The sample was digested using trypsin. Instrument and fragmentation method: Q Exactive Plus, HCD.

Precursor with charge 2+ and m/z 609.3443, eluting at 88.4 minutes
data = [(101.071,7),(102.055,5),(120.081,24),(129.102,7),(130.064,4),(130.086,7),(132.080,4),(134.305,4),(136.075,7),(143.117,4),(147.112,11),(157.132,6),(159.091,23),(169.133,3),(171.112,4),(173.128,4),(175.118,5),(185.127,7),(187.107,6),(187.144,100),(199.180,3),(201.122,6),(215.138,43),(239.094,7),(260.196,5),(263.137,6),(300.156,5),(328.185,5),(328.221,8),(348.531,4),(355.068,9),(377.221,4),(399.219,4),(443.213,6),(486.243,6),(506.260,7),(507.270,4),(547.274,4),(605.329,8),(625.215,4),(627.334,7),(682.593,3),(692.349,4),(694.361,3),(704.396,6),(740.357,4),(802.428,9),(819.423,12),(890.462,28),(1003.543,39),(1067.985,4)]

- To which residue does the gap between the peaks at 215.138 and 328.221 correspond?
  The residue mass of leucine or isoleucine (L/I) is 113.084, which matches the gap of 113.083.

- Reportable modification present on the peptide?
  None.

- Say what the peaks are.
  102.055 imm. E; 129.102 y1-H2O; 130.086 y1-NH3; 147.112 y1; 157.132 LA-CO internal; 185.127 LA internal; 187.144 a2; 215.138 b2; 300.156 LAD internal; 328.185 VVE internal; 328.221 b3; 377.221 y3; 399.219 LADV internal; 443.213 DVVE internal; 506.260 y4; 605.329 y5; 704.396 y6; 819.423 y7; 890.462 y8; 1003.543 y9

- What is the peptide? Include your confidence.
  TILADVVEVMK
Reliability: 0.99
Other contenders: none

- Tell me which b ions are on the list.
  b2 and b3.

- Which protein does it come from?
  RNA helicase (AXG93_4735s1010, A0A176WQ92), residues 517 to 527.

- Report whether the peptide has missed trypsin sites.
  Zero missed sites.